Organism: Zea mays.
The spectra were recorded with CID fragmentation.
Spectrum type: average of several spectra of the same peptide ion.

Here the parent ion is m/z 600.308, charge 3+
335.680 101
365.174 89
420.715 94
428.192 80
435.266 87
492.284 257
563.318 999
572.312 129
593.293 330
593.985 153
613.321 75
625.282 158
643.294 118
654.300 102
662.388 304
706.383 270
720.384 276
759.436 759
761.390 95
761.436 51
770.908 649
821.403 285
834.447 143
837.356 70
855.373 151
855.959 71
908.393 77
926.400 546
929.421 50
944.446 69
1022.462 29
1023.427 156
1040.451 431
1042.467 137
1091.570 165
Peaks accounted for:
y5: 563.318
y7: 759.436
b8: 926.400
b9: 1040.451
y6: 662.388
y4: 492.284
b5-H2O: 625.282
b9-NH3: 1023.427
b7: 855.373
b5: 643.294
b12^2+: 654.300
y3: 435.266
b7^2+: 428.192
b8-H2O: 908.393
b7-H2O: 837.356
Peptide matches:
#1 ELDREPDANPVAGLFR	99%
Formula: C78H123N23O26
Share of listed intensity explained: 57%
Bonds covered: 8 of 15